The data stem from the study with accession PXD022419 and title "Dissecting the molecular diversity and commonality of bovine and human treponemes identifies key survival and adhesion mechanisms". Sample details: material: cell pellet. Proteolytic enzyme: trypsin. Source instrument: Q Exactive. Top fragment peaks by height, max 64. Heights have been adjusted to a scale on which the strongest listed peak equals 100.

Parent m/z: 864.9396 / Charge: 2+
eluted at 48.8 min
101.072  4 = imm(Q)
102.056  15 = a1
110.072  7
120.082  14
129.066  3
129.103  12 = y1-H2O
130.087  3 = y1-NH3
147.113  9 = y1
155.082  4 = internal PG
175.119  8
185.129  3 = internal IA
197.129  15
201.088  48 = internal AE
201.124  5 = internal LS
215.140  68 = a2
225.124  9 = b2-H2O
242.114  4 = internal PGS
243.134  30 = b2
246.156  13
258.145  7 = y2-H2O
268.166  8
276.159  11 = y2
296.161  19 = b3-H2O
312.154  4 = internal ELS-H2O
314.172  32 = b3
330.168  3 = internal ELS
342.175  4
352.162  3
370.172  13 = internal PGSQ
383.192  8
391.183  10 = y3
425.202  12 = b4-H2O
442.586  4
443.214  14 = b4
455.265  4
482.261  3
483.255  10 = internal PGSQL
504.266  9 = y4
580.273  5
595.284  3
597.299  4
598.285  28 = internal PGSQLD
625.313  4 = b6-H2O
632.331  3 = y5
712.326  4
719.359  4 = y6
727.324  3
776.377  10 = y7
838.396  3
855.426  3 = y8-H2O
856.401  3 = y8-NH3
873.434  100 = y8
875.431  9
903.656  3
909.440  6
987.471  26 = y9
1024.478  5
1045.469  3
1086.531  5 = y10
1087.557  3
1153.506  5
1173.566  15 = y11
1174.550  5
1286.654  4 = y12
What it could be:
* EIAELSVNPGSQLDEK [99%]
Precursor mass error: +4.0 ppm | Share of listed intensity explained: 78% | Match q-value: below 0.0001 | From protein: Chloride transporter, ClC family (FUT82_07115, A0A0B7GUF3) | Residues: 450-465 | Order not fixed by the main ion series: E1-I2